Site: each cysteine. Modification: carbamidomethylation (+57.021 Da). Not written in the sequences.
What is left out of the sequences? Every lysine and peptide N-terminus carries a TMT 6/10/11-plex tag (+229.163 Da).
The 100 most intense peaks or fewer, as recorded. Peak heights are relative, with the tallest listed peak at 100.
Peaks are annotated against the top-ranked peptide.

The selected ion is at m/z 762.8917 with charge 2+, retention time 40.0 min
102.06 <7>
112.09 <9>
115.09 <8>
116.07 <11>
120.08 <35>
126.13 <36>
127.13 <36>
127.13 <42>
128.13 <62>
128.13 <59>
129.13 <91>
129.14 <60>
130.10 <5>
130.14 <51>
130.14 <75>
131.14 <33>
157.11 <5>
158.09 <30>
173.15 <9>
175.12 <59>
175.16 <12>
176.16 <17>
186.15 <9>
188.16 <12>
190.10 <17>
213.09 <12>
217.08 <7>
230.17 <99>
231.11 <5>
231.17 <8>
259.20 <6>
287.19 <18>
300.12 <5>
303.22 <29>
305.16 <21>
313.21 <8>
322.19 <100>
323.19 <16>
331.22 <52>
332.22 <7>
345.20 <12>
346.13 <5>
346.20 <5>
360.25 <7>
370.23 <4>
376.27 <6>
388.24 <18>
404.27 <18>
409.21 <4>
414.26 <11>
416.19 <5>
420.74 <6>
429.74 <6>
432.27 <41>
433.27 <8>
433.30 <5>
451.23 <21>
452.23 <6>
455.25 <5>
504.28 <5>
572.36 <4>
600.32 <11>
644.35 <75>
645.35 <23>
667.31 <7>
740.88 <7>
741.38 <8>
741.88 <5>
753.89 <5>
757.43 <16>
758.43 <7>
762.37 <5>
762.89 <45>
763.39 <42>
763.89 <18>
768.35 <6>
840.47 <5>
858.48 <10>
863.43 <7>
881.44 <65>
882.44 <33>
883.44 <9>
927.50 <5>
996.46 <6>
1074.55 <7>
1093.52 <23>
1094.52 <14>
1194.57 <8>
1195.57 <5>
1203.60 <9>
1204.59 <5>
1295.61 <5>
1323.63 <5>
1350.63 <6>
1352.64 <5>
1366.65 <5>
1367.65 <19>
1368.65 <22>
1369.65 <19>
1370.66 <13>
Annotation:
  175.12 y1 +R
  322.19 y2 +F
  451.23 y3 +E
  667.31 y5 +SE
  768.35 y6 +T
  881.44 y7 +L
  996.46 y8 +D
  1093.52 y9 +P
  1194.57 y10 +T
  331.22 b1 +T
  432.27 b2 +T
  644.35 b4 +PD
  757.43 b5 +L
  858.48 b6 +T
  1074.55 b8 +SE
  1203.60 b9 +E
  157.11 y1-H2O
  158.09 y1-NH3
  305.16 y2-NH3
  863.43 y7-H2O
  414.26 b2-H2O
  840.47 b6-H2O
  927.50 b7-H2O
  303.22 a1
  404.27 a2
  753.89 precursor-H2O++
  762.89 precursor++
  213.09 PD internal
  217.08 SE internal
  346.13 SEE internal
  102.06 Imm-E
  112.09 Imm-R-NH3
  120.08 Imm-F
  230.17 tag ion
  126.13 reporter ion
  127.13 reporter ion
  127.13 reporter ion
  128.13 reporter ion
  128.13 reporter ion
  129.13 reporter ion
  129.14 reporter ion
  130.14 reporter ion
  130.14 reporter ion
  131.14 reporter ion
  231.17 tag ion 13C
  323.19 y2 13C
  332.22 b1 13C
  433.27 b2 13C
  452.23 y3 13C
  645.35 b4 13C
  758.43 b5 13C
  763.39 precursor++ 13C
  763.89 precursor++ 13C2
  882.44 y7 13C
  883.44 y7 13C2
  1094.52 y9 13C
  1195.57 y10 13C
  1204.59 b9 13C
Putative IDs:
- TTPDLTSEEFR, probability 99%
Calculated mass: 1523.7670 Da | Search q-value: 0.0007 | From protein: UPF0488 protein C8orf33 homolog (Q3U6N9) | Species: Mus musculus | Residues whose order the peaks leave open: S7-E8

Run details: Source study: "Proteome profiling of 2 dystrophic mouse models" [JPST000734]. This sample is of Mus musculus origin. Conditions of this sample: strain: C57BL/6 background; material: tibialis anterior muscle; health: mixed: healthy and Duchenne muscular dystrophy models; multiplexed genotypes: wild type, mdx, mdx52 (3 mice each); fraction: IEF fraction 21. Proteolytic enzyme: trypsin. Instrument: Q Exactive; fragmentation: HCD.